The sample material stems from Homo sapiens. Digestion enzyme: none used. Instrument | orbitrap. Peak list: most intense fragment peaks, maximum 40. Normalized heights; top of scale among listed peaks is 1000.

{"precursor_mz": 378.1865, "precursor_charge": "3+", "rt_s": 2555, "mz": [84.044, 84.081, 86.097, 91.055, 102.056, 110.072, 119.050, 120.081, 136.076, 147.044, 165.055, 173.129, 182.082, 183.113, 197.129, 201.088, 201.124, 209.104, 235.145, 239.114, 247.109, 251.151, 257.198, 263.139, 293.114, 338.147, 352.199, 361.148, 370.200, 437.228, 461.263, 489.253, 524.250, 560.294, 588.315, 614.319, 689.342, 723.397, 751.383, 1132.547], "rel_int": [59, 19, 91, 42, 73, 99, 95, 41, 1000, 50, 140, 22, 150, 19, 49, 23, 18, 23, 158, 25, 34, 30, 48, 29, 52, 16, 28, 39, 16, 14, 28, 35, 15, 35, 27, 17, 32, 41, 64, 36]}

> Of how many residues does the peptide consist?
Length: 9 residues.

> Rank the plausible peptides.
YVTHLHAEY
P(correct): 98%

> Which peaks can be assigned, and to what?
imm(E-H2O)	84.044
imm(L/I)	86.097
imm(E)	102.056
imm(H)	110.072
imm(Y)	136.076
int VT-CO	173.129
y1	182.082
int VT-H2O	183.113
int AE	201.088
int VT	201.124
int HA	209.104
a2	235.145
int TH	239.114
int HL	251.151
b2	263.139
y2-H2O	293.114
int HAE	338.147
int THL	352.199
int THLH	489.253
b5	614.319
a6	723.397
b6	751.383
precursor	1132.547